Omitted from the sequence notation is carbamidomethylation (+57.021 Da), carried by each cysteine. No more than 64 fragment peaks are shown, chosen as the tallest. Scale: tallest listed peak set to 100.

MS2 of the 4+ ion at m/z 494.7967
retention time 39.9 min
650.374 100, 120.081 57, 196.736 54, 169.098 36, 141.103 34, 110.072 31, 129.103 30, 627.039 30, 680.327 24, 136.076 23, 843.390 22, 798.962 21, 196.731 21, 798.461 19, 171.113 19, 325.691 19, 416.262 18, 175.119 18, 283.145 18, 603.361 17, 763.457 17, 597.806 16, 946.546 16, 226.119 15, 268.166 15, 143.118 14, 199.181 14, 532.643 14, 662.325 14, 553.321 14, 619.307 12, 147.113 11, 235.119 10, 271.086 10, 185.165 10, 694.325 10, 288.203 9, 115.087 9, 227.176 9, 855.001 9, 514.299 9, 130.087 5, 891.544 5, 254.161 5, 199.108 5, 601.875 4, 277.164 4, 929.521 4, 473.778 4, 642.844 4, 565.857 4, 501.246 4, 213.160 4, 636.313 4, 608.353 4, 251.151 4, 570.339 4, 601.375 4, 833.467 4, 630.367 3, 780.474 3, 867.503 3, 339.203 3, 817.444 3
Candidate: PAVLPRPEKPQLPHLQR
Match probability: 98%
Modifications: none | Error: +4.9 ppm | Matched intensity: 53% | Bond coverage: 9 of 16 | Protein: SH3 domain-binding protein 2 (SH3BP2, P78314) | Residues: 399-415 | Organism: Homo sapiens | Precursor neutral mass: 1975.158 Da | Residues whose order the peaks leave open: P5-Q11, L15-Q16
Identified fragments:
- y1, 175.119
- y3, 416.262
- y4, 553.321
- y4++, 277.164
- y5, 650.374
- y5++, 325.691
- y6, 763.457
- y13++, 798.461
- y13+++, 532.643
- y14++, 855.001
- y14+++, 570.339
- y15+++, 603.361
- y16+++, 627.039
- b2, 169.098
- b3, 268.166
- a2, 141.103
- internal-AV-CO, 143.118
- internal-AV, 171.113
- internal-VL-CO, 185.165
- internal-VL, 213.160
- internal-PQ, 226.119
- internal-PH, 235.119
- internal-HL, 251.151
- internal-PR, 254.161
- internal-PQL, 339.203
- internal-PRPEK, 608.353
- Imm-H, 110.072
- y13++ 13C, 798.962

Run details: The specimen is from Homo sapiens. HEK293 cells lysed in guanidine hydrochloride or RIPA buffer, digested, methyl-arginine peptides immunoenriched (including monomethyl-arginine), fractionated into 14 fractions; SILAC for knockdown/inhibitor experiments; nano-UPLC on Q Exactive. The sample: strain: HEK293; material: cells; fraction: 13. The proteins had been digested by trypsin. The technique used to fragment the peptides was HCD.